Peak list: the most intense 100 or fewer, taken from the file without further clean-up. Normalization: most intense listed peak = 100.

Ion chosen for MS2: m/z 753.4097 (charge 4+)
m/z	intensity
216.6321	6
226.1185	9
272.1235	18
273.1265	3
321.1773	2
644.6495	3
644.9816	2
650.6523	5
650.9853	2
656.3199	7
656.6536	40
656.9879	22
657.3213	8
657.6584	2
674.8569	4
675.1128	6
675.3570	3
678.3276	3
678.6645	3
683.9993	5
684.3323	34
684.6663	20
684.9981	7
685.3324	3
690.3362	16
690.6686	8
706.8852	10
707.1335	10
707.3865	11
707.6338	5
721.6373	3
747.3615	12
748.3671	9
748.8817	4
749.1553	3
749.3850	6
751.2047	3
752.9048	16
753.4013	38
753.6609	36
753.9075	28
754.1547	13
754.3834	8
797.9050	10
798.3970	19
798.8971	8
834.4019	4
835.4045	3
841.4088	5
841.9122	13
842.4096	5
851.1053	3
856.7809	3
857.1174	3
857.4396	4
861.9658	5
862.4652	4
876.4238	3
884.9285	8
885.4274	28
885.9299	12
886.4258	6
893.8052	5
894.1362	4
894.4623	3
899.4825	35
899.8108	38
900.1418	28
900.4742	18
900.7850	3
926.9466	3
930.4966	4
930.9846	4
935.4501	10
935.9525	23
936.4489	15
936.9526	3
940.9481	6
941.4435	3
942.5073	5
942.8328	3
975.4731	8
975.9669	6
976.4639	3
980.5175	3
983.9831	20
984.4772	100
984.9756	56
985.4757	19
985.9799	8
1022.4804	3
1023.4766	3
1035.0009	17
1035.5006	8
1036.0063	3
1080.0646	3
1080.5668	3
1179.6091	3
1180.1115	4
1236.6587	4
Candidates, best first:
#1 SVKPQLAQAEVHKVPRPENEQLRNDK, strong
Monoisotopic mass: 3009.6108 Da
Matched intensity: 22%
Bond coverage: 7 of 25
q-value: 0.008
Source protein: LSM14A mRNA processing body assembly factor (Lsm14a, F6X2V9)
Residues: 172-197
Residues the ladder does not order: S1-V2, P4-L6, A7-Q8, A9-V11, V14-K26
Matched peaks: 674.8569 is y(23)(4+) | 675.1128 is y(23)(4+) M+1 | 706.8852 is y(24)(4+) | 707.1335 is y(24)(4+) M+1 | 707.3865 is y(24)(4+) M+2 | 707.6338 is y(24)(4+) M+3 | 749.1553 is prec-NH3(4+) | 797.9050 is y(13)(2+) | 861.9658 is y(14)(2+) | 862.4652 is y(14)(2+) M+1 | 885.4274 is y(7)-NH3 | 886.4258 is y(7)-NH3 M+1 | 899.4825 is y(23)(3+) | 899.8108 is y(23)(3+) M+1 | 900.1418 is y(23)(3+) M+2 | 900.4742 is y(23)(3+) M+3 | 930.4966 is y(15)(2+) | 1080.0646 is y(18)(2+) | 1080.5668 is y(18)(2+) M+1 | 1179.6091 is y(20)(2+) | 1180.1115 is y(20)(2+) M+1

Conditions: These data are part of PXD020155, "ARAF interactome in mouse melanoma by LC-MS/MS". Material from Mus musculus was analysed. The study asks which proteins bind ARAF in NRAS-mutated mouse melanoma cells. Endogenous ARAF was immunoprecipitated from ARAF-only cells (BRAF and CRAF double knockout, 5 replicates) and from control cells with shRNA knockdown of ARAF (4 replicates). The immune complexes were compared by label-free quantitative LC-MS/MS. Sample details: strain: NRAS-mutated mouse melanoma cells; material: cultured melanoma cells; medium: HAM F-12 with 10% fetal bovine serum; extract: anti-ARAF immunoprecipitation, on-bead tryptic digest. Digest: trypsin. Acquisition details: instrument Q Exactive HF-X, fragmentation HCD.